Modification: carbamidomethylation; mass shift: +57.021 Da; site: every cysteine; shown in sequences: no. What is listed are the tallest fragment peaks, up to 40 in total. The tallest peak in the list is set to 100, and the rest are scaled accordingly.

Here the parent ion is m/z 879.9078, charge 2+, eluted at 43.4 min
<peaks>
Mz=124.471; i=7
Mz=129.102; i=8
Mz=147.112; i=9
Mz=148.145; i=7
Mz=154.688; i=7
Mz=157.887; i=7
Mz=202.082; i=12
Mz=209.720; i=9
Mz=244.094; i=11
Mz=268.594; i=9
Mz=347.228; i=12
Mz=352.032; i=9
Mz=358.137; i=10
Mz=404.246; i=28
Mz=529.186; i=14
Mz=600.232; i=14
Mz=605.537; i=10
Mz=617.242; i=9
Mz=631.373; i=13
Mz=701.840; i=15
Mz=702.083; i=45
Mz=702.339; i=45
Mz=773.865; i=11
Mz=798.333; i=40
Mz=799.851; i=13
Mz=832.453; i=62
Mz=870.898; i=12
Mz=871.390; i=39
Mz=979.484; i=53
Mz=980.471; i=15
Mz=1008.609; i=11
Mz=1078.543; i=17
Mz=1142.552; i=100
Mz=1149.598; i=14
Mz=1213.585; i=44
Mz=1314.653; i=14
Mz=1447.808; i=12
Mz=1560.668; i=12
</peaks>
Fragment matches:
* 147.112 = y1 +K
* 347.228 = y3 +SL
* 404.246 = y4 +G
* 631.373 = y7 +GGL
* 832.453 = y9 +SN
* 979.484 = y10 +M[Oxidation]
* 1142.552 = y11 +Y
* 1213.585 = y12 +A
* 1314.653 = y13 +T
* 202.082 = b3 +SGG
* 617.242 = b7
* 129.102 = y1-H2O
* 1078.543 = y11-CH4SO
* 529.186 = b6-NH3
* 600.232 = b7-NH3
* 870.898 = p-H2O 2+
* 871.390 = p-NH3 2+
* 244.094 = internal EN
* 358.137 = internal GGEN
Putative IDs:
1. SGGENTAYM[Oxidation]SNGGLGSLK - 90%
Elemental formula: C71H115N21O29S; Monoisotopic mass: 1757.7890 Da; Error: +6.8 ppm; Intensity explained: 62%; Residues the ladder does not order: S1-G3, E4-N5, S10-N11, G12-L14, S16-L17

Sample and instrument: The biological source of the sample is Homo sapiens. Digest: trypsin. These are HCD spectra.